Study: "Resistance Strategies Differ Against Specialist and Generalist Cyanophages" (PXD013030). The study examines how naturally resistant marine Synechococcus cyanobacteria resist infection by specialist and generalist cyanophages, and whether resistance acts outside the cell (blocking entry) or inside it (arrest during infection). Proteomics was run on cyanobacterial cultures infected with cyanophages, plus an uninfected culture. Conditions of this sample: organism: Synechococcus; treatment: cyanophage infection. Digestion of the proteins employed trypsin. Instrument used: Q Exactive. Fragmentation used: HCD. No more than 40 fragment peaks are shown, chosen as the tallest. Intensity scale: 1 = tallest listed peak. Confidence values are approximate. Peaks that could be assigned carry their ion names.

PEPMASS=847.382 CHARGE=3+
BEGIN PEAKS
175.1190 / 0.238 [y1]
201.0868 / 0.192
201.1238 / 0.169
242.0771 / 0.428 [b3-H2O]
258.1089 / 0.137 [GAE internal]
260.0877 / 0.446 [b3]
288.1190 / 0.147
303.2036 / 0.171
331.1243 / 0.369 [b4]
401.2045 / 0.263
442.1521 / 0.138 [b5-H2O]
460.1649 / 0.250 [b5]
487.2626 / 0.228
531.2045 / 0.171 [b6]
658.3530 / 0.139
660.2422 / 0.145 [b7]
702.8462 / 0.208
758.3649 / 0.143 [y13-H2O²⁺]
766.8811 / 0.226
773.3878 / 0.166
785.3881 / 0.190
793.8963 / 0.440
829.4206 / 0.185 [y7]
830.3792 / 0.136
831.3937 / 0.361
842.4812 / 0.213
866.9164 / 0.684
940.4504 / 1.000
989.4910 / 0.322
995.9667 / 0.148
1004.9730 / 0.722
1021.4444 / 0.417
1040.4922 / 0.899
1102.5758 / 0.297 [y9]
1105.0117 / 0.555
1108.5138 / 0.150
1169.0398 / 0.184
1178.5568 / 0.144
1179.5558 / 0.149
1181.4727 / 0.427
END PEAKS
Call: DSGAEAEFAEQSSESK[Carboxymethyl]EHAGLFR
Match probability: 0.35
Runners-up: another sequence or form, 0.65
Measured neutral mass: 2539.124 Da